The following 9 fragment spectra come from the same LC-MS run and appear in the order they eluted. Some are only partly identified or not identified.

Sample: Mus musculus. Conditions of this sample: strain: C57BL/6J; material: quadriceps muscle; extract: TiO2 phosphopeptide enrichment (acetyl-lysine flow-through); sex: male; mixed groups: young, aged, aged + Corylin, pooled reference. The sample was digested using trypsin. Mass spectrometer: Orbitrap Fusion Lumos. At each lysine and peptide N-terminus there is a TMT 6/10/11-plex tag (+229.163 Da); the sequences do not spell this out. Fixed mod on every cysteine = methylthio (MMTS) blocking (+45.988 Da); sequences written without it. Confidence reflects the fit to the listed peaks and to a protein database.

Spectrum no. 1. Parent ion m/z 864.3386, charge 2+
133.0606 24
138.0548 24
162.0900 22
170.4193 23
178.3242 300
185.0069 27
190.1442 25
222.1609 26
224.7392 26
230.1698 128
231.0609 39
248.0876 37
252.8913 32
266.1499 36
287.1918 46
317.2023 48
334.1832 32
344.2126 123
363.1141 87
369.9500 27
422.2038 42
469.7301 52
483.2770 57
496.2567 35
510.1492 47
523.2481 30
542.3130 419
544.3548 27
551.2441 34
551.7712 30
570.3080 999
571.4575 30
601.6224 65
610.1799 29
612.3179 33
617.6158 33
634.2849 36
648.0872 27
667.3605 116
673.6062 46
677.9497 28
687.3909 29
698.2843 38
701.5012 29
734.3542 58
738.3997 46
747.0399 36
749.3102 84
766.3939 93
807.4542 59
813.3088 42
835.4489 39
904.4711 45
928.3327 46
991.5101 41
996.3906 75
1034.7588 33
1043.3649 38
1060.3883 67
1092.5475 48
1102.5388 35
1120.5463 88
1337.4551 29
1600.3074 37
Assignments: 133.0606 (y1), 230.1698 (cleaved tag), 231.0609 (y2-NH3), 248.0876 (y2), 266.1499 (int(PPA)), 287.1918 (b1), 344.2126 (b2), 363.1141 (y3), 510.1492 (y4), 542.3130 (a4), 570.3080 (b4), 667.3605 (b5), 807.4542 (a7), 835.4489 (b7), 904.4711 (b8-H3PO4), 991.5101 (b9-H3PO4), 1060.3883 (y10-H3PO4), 1120.5463 (b10-H3PO4)
Assignment: GGPEPPAS[+79.9663]SEM[+15.9949]DDN (80%); else GGPEPPASS[+79.9663]EM[+15.9949]DDN (20%)
These differ only in where the modification sits.

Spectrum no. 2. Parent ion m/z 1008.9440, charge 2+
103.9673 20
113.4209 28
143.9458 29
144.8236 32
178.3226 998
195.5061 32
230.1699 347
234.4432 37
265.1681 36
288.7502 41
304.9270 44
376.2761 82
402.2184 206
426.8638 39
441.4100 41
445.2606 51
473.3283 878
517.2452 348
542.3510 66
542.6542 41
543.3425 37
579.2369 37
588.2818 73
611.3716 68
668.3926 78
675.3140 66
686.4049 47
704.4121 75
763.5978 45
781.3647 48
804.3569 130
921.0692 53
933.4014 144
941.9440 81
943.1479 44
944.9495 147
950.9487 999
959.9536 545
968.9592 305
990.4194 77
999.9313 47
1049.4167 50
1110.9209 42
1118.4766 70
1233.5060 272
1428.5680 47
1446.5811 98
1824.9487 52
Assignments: 230.1699 (cleaved tag), 376.2761 (y1), 402.2184 (b2), 473.3283 (y2), 517.2452 (b3), 542.3510 (y3-H2O), 588.2818 (b4), 675.3140 (b5), 686.4049 (y5-H3PO4), 804.3569 (b6), 933.4014 (b7), 959.9536 (prec-H3PO4^2+), 990.4194 (b8), 999.9313 (prec-H2O^2+), 1118.4766 (b9), 1233.5060 (b10), 1446.5811 (b13-H3PO4)
Assignment: GDDASEEGQN[+0.9840]GS[+79.9663]SPK (90%)

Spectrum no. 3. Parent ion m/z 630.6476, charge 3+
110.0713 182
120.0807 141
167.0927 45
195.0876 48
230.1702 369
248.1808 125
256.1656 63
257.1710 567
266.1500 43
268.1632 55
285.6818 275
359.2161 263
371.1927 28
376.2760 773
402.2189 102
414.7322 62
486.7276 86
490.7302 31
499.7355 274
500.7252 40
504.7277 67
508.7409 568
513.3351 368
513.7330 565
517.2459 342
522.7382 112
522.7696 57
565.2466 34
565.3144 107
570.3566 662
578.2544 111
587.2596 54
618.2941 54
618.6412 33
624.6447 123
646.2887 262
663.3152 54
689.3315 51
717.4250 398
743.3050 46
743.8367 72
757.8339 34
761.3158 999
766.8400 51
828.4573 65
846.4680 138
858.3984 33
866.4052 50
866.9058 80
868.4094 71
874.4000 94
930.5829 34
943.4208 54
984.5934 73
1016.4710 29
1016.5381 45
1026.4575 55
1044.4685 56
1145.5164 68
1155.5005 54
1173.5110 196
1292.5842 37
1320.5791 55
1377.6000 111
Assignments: 110.0713 (imm H), 120.0807 (imm F), 167.0927 (int(GH-CO)), 195.0876 (int(GH)), 230.1702 (cleaved tag), 257.1710 (y2^2+), 285.6818 (y3^2+), 359.2161 (y4^2+), 376.2760 (y1), 402.2189 (b2), 414.7322 (y5-H2O^2+), 513.3351 (y2), 517.2459 (b3), 565.3144 (y8^2+), 570.3566 (y3), 618.2941 (a4), 624.6447 (prec-H2O^3+), 646.2887 (b4), 717.4250 (y4), 743.3050 (b5-H2O), 757.8339 (b12^2+), 761.3158 (b5), 828.4573 (y5-H2O), 846.4680 (y5), 874.4000 (b6), 943.4208 (b7), 1016.4710 (a8), 1016.5381 (y7), 1026.4575 (b8-H2O), 1044.4685 (b8), 1145.5164 (a9), 1155.5005 (b9-H2O), 1173.5110 (b9), 1292.5842 (a10), 1320.5791 (b10), 1377.6000 (b11)
Assignment: GDDEDIS[-18.0106]TEFGHK (70%); else GDDEDIST[-18.0106]EFGHK (20%)
These differ only in where the modification sits.

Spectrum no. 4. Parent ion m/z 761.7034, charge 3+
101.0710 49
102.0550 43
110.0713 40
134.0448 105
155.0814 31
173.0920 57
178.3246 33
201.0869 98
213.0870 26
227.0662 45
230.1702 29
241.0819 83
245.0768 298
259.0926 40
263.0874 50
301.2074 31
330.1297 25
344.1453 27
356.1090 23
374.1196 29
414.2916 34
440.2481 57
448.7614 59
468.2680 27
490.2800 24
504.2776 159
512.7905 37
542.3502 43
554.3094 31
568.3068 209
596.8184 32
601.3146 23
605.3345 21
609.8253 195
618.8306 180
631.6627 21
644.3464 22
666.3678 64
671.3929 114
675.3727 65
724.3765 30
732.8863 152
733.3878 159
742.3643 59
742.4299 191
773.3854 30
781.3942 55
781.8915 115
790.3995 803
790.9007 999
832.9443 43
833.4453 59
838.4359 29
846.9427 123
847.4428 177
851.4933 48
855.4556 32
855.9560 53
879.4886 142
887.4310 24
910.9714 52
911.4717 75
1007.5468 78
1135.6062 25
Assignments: 101.0710 (imm Q), 102.0550 (imm E), 110.0713 (imm H), 134.0448 (y1), 173.0920 (int(EA-CO)), 201.0869 (int(EA)), 230.1702 (cleaved tag), 241.0819 (int(EE-H2O)), 245.0768 (y2-H2O), 259.0926 (int(EE)), 263.0874 (y2), 301.2074 (b1), 330.1297 (int(AEE)), 344.1453 (int(LDD)), 374.1196 (y3-H2O), 414.2916 (b2), 440.2481 (b6^2+), 504.2776 (b7^2+), 542.3502 (b3), 568.3068 (b8^2+), 609.8253 (b9-H2O^2+), 618.8306 (b9^2+), 666.3678 (b10-H2O^2+), 671.3929 (b4), 675.3727 (b10^2+), 724.3765 (b11-NH3^2+), 732.8863 (b11^2+), 733.3878 (b11^2+ M+1), 742.4299 (b5), 781.3942 (b12-H2O^2+), 781.8915 (b12-NH3^2+), 790.3995 (b12^2+), 790.9007 (b12^2+ M+1), 838.4359 (b13-NH3^2+), 846.9427 (b13^2+), 847.4428 (b13^2+ M+1), 851.4933 (a6), 879.4886 (b6), 910.9714 (b14^2+), 911.4717 (b14^2+ M+1), 1007.5468 (b7), 1135.6062 (b8)
Assignment: ALQEAHQQTLDDLQAEED (99%)

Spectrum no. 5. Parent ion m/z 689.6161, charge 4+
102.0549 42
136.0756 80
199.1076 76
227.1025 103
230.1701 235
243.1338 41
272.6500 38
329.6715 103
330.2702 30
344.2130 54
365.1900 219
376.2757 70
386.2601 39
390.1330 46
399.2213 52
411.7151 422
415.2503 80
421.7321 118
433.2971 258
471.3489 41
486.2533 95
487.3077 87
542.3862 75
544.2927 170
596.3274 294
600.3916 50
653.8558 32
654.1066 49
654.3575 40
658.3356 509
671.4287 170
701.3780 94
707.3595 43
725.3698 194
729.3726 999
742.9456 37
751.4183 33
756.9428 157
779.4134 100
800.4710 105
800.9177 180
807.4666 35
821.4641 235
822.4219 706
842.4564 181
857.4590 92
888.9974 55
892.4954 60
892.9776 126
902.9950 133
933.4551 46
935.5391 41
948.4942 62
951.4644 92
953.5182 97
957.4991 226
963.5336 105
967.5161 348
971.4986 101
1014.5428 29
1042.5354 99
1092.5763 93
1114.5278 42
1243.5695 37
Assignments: 102.0549 (imm E), 136.0756 (imm Y), 199.1076 (int(EP-CO)), 227.1025 (int(EP)), 230.1701 (cleaved tag), 243.1338 (int(IE)), 344.2130 (b1), 376.2757 (y1), 390.1330 (int(PEM[+31.9898])), 411.7151 (y5^2+), 415.2503 (b2), 433.2971 (y2), 471.3489 (int(LK)), 487.3077 (int(KE)), 542.3862 (int(ALK)), 544.2927 (b3), 596.3274 (y3), 600.3916 (int(LKE)), 658.3356 (b4), 671.4287 (int(EALK)), 701.3780 (a5), 707.3595 (y4-H2O), 725.3698 (y4), 729.3726 (b5), 756.9428 (b10^2+), 779.4134 (int(KEYE)), 800.9177 (y9^2+), 821.4641 (b11^2+), 822.4219 (y5), 842.4564 (b6), 857.4590 (y10^2+), 892.9776 (y11^2+), 902.9950 (b12^2+), 933.4551 (y6-H2O), 948.4942 (y12-H2O^2+), 951.4644 (y6), 957.4991 (y12^2+), 967.5161 (b13^2+), 971.4986 (b7), 1014.5428 (a8), 1042.5354 (b8), 1114.5278 (y7), 1243.5695 (y8)
Assignment: NAENAIEALKEYEPEM[+31.9898]GK (90%)

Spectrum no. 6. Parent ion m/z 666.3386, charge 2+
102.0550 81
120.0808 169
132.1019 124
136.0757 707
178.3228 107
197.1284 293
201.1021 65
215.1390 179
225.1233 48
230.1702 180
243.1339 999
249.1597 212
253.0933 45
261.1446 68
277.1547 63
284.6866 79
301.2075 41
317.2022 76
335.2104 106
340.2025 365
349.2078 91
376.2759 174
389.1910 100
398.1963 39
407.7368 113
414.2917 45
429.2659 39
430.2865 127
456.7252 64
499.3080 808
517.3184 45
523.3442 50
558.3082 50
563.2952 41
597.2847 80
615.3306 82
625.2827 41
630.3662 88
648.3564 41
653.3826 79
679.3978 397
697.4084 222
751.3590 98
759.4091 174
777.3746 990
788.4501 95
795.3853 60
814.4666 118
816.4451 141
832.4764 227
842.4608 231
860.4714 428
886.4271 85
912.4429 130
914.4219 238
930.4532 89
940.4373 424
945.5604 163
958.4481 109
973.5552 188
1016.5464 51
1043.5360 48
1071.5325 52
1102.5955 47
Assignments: 102.0550 (imm E), 132.1019 (y1), 136.0757 (imm Y), 230.1702 (cleaved tag), 243.1339 (y2-H2O), 249.1597 (int(YI-CO)), 261.1446 (y2), 277.1547 (int(YI)), 317.2022 (b1), 430.2865 (b2), 499.3080 (b3-H3PO4), 597.2847 (b3), 697.4084 (b5-H3PO4), 777.3746 (b5-H2O), 795.3853 (b5), 860.4714 (b6-H3PO4), 930.4532 (a6), 940.4373 (b6-H2O), 958.4481 (b6), 973.5552 (b7-H3PO4), 1043.5360 (a7), 1071.5325 (b7), 1102.5955 (b8-H3PO4)
Assignment: SLS[+79.9663]PTYIEL (99%)

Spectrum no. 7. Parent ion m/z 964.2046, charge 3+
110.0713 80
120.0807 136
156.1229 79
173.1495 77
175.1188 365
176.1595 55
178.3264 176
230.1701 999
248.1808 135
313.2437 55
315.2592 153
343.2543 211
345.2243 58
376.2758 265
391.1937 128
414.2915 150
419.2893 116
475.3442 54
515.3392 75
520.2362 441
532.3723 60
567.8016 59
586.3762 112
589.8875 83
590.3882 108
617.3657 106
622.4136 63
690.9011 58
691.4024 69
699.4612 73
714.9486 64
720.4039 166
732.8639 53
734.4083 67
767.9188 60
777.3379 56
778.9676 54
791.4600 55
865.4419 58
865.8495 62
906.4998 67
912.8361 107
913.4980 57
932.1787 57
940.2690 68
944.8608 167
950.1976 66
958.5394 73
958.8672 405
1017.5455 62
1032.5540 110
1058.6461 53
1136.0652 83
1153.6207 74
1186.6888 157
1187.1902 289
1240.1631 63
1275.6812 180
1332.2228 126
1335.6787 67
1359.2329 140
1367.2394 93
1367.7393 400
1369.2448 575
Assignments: 175.1188 (y1), 230.1701 (cleaved tag), 315.2592 (a1), 343.2543 (b1), 391.1937 (y3), 414.2915 (b2), 515.3392 (b3), 520.2362 (y4), 567.8016 (y8^2+), 586.3762 (b4), 699.4612 (b5), 777.3379 (y7), 778.9676 (b10^2+)
Assignment: LATALQ[+0.9840]KLEEAEKAADESER (50%); else LATALQKLEEAEKAADESER with an M+1 precursor (20%); else something else (30%)
Deamidation and a 13C precursor both add about 1 Da.

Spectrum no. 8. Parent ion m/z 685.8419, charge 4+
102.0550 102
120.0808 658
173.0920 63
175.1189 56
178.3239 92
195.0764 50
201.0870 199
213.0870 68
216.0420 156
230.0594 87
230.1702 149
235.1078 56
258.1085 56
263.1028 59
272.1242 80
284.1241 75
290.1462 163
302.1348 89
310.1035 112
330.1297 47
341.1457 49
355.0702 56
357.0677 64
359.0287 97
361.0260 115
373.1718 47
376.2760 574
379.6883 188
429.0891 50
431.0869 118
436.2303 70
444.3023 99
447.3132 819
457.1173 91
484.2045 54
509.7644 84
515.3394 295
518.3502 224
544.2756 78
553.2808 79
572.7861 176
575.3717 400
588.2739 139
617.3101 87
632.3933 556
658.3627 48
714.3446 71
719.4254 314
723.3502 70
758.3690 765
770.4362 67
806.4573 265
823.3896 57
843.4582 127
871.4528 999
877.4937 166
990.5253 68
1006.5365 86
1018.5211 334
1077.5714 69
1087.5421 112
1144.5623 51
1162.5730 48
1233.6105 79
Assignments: 102.0550 (imm E), 120.0808 (imm F), 173.0920 (int(TA)), 201.0870 (int(AE)), 216.0420 (imm Y(ph)), 230.1702 (cleaved tag), 235.1078 (int(FS)), 272.1242 (int(AEA)), 284.1241 (int(TAE-H2O)), 302.1348 (int(TAE)), 330.1297 (int(EAE)), 373.1718 (int(TAEA)), 376.2760 (y1), 444.3023 (b2), 447.3132 (y2), 515.3394 (b3), 518.3502 (y3), 575.3717 (y4), 632.3933 (y5), 719.4254 (y6), 758.3690 (b4), 806.4573 (y7), 843.4582 (a5), 871.4528 (b5), 877.4937 (y8), 990.5253 (a6), 1006.5365 (y9), 1018.5211 (b6), 1077.5714 (y10), 1087.5421 (b7-H2O), 1144.5623 (b8-H2O), 1162.5730 (b8), 1233.6105 (b9)
Assignment: TLAY[+79.9663]LFSGAQTAEAEASSGGAAK with an M+1 precursor (70%); else TLAY[+79.9663]LFSGAQ[+0.9840]TAEAEASSGGAAK (30%)
Deamidation and a 13C precursor both add about 1 Da.

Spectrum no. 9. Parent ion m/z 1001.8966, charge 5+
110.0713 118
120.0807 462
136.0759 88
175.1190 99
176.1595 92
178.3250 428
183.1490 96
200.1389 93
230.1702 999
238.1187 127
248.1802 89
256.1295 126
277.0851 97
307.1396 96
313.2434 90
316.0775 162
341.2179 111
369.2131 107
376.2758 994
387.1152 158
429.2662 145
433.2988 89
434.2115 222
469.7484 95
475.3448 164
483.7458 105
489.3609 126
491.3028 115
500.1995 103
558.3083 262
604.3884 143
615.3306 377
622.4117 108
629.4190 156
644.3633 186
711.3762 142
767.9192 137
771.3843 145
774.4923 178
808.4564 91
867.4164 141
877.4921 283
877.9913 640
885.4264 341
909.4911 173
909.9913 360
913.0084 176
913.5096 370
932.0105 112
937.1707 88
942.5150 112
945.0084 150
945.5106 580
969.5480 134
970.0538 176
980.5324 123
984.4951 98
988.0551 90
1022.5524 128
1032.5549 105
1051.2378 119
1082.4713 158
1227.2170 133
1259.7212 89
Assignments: 120.0807 (imm F), 230.1702 (cleaved tag), 376.2758 (y1), 429.2662 (b3), 491.3028 (y2), 558.3083 (b4), 604.3884 (y3), 615.3306 (b5), 644.3633 (y9^2+), 771.3843 (b7-H3PO4), 774.4923 (y5), 885.4264 (b8-H3PO4), 932.0105 (y14^2+), 984.4951 (b9-H3PO4), 1022.5524 (y22^3+), 1082.4713 (b9)
Assignment: AGAEGSS[+79.9663]NVFSMFDQTQIQEFKEAFTVIDQNRDGIIDK with an M+2 precursor (40%); else AGAEGS[+79.9663]SNVFSMFDQTQIQEFKEAFTVIDQNRDGIIDK with an M+2 precursor (30%); else AGAEGS[+79.9663]SNVFSMFDQ[+0.9840]TQIQEFKEAFTVIDQNRDGIIDK with an M+1 precursor (5%); else AGAEGS[+79.9663]SNVFSMFDQTQIQ[+0.9840]EFKEAFTVIDQNRDGIIDK with an M+1 precursor (5%); else something else (20%)